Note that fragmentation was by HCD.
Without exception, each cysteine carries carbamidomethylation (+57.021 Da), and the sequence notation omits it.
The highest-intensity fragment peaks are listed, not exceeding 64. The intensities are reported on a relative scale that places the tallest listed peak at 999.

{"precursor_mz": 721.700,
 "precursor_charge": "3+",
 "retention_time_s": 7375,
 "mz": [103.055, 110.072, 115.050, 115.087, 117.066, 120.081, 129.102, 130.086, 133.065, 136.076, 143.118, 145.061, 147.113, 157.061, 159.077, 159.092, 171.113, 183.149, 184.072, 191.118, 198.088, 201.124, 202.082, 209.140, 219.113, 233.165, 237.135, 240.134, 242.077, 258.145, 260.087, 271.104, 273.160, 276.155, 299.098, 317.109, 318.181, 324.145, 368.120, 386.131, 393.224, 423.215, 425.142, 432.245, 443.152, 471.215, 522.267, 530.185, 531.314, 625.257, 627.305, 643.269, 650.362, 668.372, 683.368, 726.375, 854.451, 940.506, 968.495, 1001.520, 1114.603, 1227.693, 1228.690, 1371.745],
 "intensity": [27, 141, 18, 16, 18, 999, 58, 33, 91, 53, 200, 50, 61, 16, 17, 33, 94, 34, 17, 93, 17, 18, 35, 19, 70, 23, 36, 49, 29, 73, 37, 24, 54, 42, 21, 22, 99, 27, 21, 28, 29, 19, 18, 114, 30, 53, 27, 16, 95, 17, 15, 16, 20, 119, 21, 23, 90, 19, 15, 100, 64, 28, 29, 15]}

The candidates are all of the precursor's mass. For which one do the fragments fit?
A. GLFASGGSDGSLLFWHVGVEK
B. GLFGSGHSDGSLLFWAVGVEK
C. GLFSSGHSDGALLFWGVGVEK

GLFASGGSDGSLLFWHVGVEK, labeled A. Series b and y, matched ions: 12 for A, 6 for B and 6 for C.

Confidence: 0.99
Fragment matches: imm. H = 110.07 | internal GG = 115.05 | internal SG-CO = 117.07 | imm. F = 120.08 | y(1)-H2O = 129.10 | y(1)-NH3 = 130.09 | a(2) = 143.12 | internal SG = 145.06 | y(1) = 147.11 | internal AS = 159.08 | imm. W = 159.09 | b(2) = 171.11 | internal SGG-H2O = 184.07 | internal FA-CO = 191.12 | internal SL = 201.12 | internal SGG = 202.08 | internal HV-CO = 209.14 | internal FA = 219.11 | internal HV = 237.14 | internal GSD-H2O = 242.08 | y(2)-H2O = 258.15 | internal GSD = 260.09 | y(2) = 276.16 | internal GGSD = 317.11 | b(3) = 318.18 | internal WH = 324.15 | internal HVGV = 393.22 | internal WHV = 423.22 | y(4) = 432.25 | internal FWH = 471.22 | y(5) = 531.31 | y(6)-H2O = 650.36 | y(6) = 668.37 | y(7) = 854.45 | y(8) = 1001.52 | y(9) = 1114.60 | y(10) = 1227.69 | y(10) isotope = 1228.69 | y(12) = 1371.75